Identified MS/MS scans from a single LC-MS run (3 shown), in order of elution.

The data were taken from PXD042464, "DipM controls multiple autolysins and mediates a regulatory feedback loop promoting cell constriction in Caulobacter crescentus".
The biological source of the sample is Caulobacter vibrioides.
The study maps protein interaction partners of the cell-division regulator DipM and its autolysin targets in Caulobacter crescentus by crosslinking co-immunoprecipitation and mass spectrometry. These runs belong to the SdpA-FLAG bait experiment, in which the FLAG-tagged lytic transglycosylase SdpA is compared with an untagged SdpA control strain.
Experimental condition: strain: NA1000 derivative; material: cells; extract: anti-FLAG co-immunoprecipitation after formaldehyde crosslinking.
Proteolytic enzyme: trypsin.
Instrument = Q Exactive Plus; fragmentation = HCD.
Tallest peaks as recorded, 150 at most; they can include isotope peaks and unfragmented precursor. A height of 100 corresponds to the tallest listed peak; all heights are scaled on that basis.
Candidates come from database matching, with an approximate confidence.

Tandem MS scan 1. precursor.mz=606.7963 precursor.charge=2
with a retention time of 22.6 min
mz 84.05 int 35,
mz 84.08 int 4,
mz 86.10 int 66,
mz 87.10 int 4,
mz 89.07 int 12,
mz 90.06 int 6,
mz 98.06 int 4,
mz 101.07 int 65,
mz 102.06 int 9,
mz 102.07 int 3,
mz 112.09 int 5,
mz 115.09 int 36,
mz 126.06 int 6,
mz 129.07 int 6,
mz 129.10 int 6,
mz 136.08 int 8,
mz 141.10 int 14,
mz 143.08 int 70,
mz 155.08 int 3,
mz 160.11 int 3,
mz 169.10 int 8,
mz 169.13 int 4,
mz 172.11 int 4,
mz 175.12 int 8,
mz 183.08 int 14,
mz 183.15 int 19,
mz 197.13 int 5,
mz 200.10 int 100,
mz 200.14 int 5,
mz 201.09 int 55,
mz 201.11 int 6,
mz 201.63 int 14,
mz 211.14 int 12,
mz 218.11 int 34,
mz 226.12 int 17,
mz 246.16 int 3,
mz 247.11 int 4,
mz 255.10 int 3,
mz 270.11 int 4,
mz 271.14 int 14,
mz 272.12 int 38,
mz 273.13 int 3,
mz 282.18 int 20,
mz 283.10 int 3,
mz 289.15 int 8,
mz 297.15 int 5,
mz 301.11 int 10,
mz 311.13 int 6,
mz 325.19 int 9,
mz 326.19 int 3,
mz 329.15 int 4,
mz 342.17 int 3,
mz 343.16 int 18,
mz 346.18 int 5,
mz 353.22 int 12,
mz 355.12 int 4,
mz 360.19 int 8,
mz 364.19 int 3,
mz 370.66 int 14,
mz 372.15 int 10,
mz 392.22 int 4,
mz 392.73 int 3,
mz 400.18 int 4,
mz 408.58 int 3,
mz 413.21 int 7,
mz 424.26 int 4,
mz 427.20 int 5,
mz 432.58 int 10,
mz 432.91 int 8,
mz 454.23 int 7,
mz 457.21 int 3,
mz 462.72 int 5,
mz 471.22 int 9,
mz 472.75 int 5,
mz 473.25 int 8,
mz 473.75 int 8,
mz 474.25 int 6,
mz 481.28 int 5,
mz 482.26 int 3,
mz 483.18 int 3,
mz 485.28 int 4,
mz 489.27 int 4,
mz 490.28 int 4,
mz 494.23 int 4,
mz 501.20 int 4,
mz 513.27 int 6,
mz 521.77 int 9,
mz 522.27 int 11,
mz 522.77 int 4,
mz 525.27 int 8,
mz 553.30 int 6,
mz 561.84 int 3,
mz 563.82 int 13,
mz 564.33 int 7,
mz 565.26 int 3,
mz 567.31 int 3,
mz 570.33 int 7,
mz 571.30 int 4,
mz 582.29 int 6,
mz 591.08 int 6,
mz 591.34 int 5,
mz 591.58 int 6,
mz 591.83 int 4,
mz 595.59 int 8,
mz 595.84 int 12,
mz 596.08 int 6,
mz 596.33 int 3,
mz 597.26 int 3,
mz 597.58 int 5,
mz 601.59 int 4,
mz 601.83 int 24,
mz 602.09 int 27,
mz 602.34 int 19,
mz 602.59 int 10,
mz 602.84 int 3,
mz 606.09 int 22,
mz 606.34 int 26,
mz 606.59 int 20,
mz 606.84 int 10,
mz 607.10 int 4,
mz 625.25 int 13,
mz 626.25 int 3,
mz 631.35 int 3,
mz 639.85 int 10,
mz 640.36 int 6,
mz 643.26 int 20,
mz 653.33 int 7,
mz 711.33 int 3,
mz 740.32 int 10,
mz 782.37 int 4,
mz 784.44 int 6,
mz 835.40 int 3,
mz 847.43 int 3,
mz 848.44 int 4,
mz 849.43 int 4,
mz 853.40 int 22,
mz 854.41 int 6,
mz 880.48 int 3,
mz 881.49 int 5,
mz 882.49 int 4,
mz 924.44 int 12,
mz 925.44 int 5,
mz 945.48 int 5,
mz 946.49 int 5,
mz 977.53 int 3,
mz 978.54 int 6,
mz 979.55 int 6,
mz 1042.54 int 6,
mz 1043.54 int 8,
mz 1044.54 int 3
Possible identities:
#1 AAEAQGDPIAAQA [0.99]
Monoisotopic mass: 1211.5782 Da; Precursor mass error: -0.2 ppm; Cleavages seen: 10 of 12; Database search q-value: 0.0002
Matched peaks: 90.06 y1, 218.11 y2, 289.15 y3, 360.19 y4, 570.33 y6, 143.08 b2, 272.12 b3, 343.16 b4, 471.22 b5, 643.26 b7, 740.32 b8, 853.40 b9, 924.44 b10, 200.10 y2-H2O, 201.09 y2-NH3, 271.14 y3-H2O, 342.17 y4-H2O, 553.30 y6-NH3, 625.25 b7-H2O, 835.40 b9-H2O, 115.09 a2, 270.11 GDP internal, 282.18 PIA internal, 301.11 QGD internal, 311.13 EAQ-H2O internal, 329.15 EAQ internal, 353.22 PIAA internal, 372.15 AQGD internal, 400.18 AEAQ internal, 481.28 PIAAQ internal, 84.05 immonium E-H2O, 86.10 immonium L/I, 101.07 immonium Q, 102.06 immonium E, 87.10 immonium L/I isotope, 102.07 immonium Q isotope, 201.11 y2-H2O isotope, 273.13 b3 isotope, 626.25 b7-H2O isotope, 854.41 b9 isotope, 925.44 b10 isotope

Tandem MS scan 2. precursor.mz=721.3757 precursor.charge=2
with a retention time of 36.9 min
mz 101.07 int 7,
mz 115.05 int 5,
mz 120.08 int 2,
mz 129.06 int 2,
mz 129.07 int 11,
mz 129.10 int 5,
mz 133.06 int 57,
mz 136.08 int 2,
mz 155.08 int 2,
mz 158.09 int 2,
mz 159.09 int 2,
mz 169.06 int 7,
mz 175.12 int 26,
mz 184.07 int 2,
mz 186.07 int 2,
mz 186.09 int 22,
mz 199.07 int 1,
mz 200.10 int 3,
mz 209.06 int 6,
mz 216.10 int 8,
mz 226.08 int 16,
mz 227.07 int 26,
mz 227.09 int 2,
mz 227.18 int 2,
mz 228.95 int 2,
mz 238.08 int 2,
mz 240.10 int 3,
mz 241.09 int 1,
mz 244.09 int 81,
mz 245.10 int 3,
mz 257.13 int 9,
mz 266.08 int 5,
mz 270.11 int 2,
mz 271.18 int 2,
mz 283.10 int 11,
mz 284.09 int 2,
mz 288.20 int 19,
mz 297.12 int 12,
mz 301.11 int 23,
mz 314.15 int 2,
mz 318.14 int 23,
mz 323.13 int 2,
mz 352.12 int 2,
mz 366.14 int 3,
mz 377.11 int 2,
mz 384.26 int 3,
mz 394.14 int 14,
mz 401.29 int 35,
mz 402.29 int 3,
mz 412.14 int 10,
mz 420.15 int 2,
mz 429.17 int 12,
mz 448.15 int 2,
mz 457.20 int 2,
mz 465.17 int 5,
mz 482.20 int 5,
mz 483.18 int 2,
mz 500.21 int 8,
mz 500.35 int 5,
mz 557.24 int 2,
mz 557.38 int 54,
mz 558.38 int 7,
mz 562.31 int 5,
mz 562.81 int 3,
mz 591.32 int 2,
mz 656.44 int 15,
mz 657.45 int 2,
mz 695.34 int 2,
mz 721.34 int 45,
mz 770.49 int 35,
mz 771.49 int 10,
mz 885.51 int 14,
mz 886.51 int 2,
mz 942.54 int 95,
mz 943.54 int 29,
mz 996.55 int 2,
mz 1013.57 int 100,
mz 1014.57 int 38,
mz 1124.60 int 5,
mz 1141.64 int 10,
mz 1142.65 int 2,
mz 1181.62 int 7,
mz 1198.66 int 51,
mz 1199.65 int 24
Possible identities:
#1 DQGQAGDNVGVLLR [0.99]
Monoisotopic mass: 1440.7321 Da; Precursor mass error: +3.3 ppm; Cleavages seen: 12 of 13; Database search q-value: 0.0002
Matched peaks: 175.12 y1, 288.20 y2, 401.29 y3, 500.35 y4, 557.38 y5, 656.44 y6, 770.49 y7, 885.51 y8, 942.54 y9, 1013.57 y10, 1141.64 y11, 1198.66 y12, 244.09 b2, 301.11 b3, 429.17 b4, 500.21 b5, 158.09 y1-NH3, 271.18 y2-NH3, 384.26 y3-NH3, 996.55 y10-NH3, 1124.60 y11-NH3, 562.31 y11-H2O 2+, 1181.62 y12-NH3, 591.32 y12-NH3 2+, 226.08 b2-H2O, 227.07 b2-NH3, 283.10 b3-H2O, 284.09 b3-NH3, 412.14 b4-NH3, 482.20 b5-H2O, 483.18 b5-NH3, 216.10 a2, 129.07 AG internal, 186.09 QG internal, 200.10 QA internal, 227.18 LL internal, 257.13 GQA internal, 314.15 QGQ internal, 101.07 immonium Q, 227.09 b2-H2O isotope, 245.10 b2 isotope, 402.29 y3 isotope, 558.38 y5 isotope, 562.81 y11-H2O 2+ isotope, 657.45 y6 isotope, 771.49 y7 isotope, 886.51 y8 isotope, 943.54 y9 isotope, 1014.57 y10 isotope, 1142.65 y11 isotope, 1199.65 y12 isotope

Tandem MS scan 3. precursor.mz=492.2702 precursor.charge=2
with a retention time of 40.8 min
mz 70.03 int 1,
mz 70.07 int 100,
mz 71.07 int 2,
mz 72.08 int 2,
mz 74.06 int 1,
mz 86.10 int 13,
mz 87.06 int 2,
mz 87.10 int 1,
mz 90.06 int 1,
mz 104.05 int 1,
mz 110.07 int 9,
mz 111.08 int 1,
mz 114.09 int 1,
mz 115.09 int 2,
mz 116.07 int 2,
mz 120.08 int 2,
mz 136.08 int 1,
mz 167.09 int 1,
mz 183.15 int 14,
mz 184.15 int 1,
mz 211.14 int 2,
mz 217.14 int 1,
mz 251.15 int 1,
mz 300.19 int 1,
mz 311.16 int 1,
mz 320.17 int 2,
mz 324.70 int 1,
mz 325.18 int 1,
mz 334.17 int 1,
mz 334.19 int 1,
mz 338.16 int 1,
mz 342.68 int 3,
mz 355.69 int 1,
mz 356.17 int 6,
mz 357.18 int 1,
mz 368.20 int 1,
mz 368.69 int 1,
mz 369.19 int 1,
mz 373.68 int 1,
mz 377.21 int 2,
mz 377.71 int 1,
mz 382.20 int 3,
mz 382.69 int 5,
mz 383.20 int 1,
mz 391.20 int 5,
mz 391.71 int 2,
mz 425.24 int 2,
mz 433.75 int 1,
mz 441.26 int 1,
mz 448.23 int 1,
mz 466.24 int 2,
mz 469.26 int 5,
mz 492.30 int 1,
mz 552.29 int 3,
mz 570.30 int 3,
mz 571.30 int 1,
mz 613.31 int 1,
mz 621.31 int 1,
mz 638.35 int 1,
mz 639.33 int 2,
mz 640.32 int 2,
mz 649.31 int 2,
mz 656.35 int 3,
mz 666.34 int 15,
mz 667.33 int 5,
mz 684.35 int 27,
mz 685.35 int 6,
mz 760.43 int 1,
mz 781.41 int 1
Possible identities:
#1 AFHLTNPIA [0.98]
Monoisotopic mass: 982.5236 Da; Precursor mass error: +2.3 ppm; Cleavages seen: 6 of 8; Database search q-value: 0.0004
Matched peaks: 90.06 y1, 300.19 y3, 356.17 b3, 469.26 b4, 570.30 b5, 684.35 b6, 342.68 b6 2+, 781.41 b7, 391.20 b7 2+, 338.16 b3-H2O, 552.29 b5-H2O, 666.34 b6-H2O, 334.17 b6-NH3 2+, 382.20 b7-H2O 2+, 382.69 b7-NH3 2+, 656.35 a6, 183.15 PI-CO internal, 211.14 PI internal, 251.15 HL internal, 466.24 HLTN internal, 70.07 immonium P, 74.06 immonium T, 86.10 immonium L/I, 87.06 immonium N, 110.07 immonium H, 120.08 immonium F, 71.07 immonium P isotope, 87.10 immonium L/I isotope, 111.08 immonium H isotope, 184.15 PI-CO internal isotope, 357.18 b3 isotope, 383.20 b7-NH3 2+ isotope, 391.71 b7 2+ isotope, 685.35 b6 isotope